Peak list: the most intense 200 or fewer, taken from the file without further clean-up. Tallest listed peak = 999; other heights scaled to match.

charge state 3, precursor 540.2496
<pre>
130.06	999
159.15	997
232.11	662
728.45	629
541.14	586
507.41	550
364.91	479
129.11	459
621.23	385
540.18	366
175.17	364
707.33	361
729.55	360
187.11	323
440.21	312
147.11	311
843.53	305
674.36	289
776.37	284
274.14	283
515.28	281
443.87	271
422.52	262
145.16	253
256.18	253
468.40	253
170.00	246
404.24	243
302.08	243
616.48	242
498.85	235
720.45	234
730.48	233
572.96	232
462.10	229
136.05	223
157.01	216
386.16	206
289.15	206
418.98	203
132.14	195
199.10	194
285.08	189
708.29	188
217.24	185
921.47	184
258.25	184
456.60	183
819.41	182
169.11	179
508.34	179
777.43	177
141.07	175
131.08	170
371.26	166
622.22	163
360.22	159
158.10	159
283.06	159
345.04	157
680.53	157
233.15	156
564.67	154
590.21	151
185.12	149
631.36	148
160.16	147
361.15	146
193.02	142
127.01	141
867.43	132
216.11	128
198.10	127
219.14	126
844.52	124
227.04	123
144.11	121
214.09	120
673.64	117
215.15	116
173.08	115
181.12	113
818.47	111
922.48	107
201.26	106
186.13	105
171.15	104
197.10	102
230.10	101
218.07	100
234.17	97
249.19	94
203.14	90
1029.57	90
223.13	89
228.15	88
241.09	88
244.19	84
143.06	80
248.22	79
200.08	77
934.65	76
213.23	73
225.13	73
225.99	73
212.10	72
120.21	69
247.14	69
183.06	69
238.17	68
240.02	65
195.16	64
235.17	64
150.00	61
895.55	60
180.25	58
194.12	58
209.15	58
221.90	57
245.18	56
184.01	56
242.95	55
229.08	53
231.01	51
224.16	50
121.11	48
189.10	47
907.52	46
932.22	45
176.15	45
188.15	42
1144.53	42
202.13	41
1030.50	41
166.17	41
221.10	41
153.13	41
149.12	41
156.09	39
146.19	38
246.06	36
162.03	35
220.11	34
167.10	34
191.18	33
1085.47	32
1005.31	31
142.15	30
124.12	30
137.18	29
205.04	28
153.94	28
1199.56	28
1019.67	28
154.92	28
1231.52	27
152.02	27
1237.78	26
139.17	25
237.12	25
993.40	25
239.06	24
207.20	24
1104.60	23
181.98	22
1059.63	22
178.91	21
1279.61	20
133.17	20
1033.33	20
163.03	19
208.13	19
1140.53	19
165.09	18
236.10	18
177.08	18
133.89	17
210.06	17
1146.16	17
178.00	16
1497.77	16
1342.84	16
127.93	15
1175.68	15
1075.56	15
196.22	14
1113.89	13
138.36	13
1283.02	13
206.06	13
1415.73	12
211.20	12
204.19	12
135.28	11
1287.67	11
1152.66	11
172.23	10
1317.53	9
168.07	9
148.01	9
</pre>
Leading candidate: GSQDSDWDPVKDAAK
Reliability: 0.99
Alternative assignments: none
PTMs: none
Formula: C68H103N19O27
Monoisotopic mass: 1617.7271 Da
Precursor error: -0.1 ppm
Matched intensity: 25%
Backbone bonds with an ion: 10 of 14
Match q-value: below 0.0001
Precursor neutral mass: 1617.727 Da
Peaks accounted for: 129.11 [y1-18]; 145.16 [b2]; 147.11 [y1]; 159.15 [Imm-W]; 256.18 [b3-17]; 289.15 [y3]; 360.22 [a4]; 364.91 [y7^2]; 404.24 [y4]; 422.52 [y8^2]; 572.96 [y10^2]; 590.21 [b6]; 616.48 [y11^2]; 631.36 [y6]; 728.45 [y7]; 729.55 [y7 M+1]; 776.37 [b7]; 777.43 [b7 M+1]; 843.53 [y8]; 844.52 [y8 M+1]; 1029.57 [y9]; 1030.50 [y9 M+1]; 1144.53 [y10]

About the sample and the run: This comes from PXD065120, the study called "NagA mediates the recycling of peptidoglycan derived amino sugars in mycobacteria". This one is from Mycolicibacterium smegmatis. Conditions of this sample: material: whole cells; medium: Middlebrook 7H9; time: mid-exponential phase (OD600 0.8); genotype: nagA deletion mutant. Enzyme used for proteolysis: trypsin. MS instrument: Orbitrap Fusion. Expect fragment mass errors of up to 0.5 m/z.